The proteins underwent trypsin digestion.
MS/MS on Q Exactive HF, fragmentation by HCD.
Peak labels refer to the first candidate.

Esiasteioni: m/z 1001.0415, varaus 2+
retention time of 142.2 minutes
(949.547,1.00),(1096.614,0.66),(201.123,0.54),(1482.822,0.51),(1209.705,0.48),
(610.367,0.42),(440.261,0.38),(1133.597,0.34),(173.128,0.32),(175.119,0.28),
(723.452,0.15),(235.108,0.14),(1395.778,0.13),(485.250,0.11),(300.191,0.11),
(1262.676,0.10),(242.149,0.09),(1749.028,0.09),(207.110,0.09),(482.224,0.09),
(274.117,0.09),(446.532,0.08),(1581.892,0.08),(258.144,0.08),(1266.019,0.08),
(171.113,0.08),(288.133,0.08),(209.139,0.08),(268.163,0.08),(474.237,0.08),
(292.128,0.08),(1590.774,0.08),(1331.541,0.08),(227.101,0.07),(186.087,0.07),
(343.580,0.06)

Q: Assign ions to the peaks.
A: 175.119 = y1+; 610.367 = y6+; 723.452 = y7+; 949.547 = y9+; 1096.614 = y10+; 1209.705 = y11+; 1395.778 = y12+; 1482.822 = y13+; 1581.892 = y14+; 235.108 = b2+; 288.133 = b3-H2O+; 207.110 = a2+; 171.113 = internal GL; 186.087 = internal AN; 227.101 = internal PE; 268.163 = internal LPG; 274.117 = internal SW

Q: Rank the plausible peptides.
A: FSANVSWLFPELPGLPAR
Confidence: 99%